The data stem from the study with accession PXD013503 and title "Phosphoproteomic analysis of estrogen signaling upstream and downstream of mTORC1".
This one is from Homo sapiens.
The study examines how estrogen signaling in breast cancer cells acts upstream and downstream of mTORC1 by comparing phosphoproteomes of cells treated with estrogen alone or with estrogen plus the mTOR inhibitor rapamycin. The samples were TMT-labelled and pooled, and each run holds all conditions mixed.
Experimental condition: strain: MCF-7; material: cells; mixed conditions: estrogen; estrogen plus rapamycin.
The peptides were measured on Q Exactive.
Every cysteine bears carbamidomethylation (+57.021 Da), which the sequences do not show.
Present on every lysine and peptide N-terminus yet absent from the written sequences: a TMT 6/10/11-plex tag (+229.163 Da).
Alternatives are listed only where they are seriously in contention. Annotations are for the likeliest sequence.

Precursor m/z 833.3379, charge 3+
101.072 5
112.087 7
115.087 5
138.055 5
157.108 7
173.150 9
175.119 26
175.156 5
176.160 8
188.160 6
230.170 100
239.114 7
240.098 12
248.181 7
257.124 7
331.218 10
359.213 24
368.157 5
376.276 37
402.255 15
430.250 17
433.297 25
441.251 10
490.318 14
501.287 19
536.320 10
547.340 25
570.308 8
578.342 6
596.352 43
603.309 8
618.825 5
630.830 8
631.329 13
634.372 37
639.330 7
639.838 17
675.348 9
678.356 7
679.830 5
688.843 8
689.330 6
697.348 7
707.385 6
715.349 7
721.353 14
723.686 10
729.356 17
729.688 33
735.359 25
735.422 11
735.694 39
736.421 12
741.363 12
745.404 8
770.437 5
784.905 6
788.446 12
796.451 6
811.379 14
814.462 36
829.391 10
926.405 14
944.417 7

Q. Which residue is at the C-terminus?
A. Residue: arginine (R).

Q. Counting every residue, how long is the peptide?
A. 19 residues.

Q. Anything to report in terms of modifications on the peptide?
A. Yes, as follows: phosphorylation on S4, phosphorylation on S5 and phosphorylation on S9.

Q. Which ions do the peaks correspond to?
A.
imm(Q)	101.072
imm(R-17)	112.087
y1-18	157.108
y1	175.119
tag ion	230.170
a1	331.218
b1	359.213
b2	430.250
y7^2	441.251
b3	501.287
b4-98	570.308
y5	596.352
y11-98^2	639.838
y12-98^2	697.348
y6-18	707.385

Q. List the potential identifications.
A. EAAS(ph)S(ph)GDDS(ph)GRDREPPVQR
Confidence: confident, 99%
Other contenders: none found